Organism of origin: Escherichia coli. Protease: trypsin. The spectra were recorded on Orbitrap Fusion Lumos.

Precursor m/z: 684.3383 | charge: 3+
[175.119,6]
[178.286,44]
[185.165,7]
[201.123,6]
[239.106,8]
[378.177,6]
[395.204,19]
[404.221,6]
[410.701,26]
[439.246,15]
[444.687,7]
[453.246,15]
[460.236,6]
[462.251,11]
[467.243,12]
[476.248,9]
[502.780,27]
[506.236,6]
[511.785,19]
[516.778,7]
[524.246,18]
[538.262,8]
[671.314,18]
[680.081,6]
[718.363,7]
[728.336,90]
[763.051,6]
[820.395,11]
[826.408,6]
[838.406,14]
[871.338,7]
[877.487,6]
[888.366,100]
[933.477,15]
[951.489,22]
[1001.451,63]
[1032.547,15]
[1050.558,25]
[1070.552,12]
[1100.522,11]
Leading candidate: EGTLHKGDIVLC[Carbamidomethyl]GFEYGR
ID confidence: secure, 99%
Mods: carbamidomethylation on C12
Calculated monoisotopic mass: 2049.9942 Da
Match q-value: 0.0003
Species: Escherichia coli
Observed mass: 2049.993 Da
Order not fixed by the main ion series: E1-H5, K6-D8, Y16-G17
Fragment annotation:
y7 888.366
y6 728.336
y8 1001.451
b8-H2O(2+) 410.701
b10 1050.558
b9 951.489
y3 395.204
y4 524.246
y5 671.314
b10-H2O 1032.547
b9-H2O 933.477
b8 838.406
b9-H2O(2+) 467.243
b8-H2O 820.395
y9 1100.522
b9(2+) 476.248
b5 538.262
y7(2+) 444.687
y7-NH3 871.338
b10-H2O(2+) 516.778
y4-H2O 506.236
y1 175.119
y3-NH3 378.177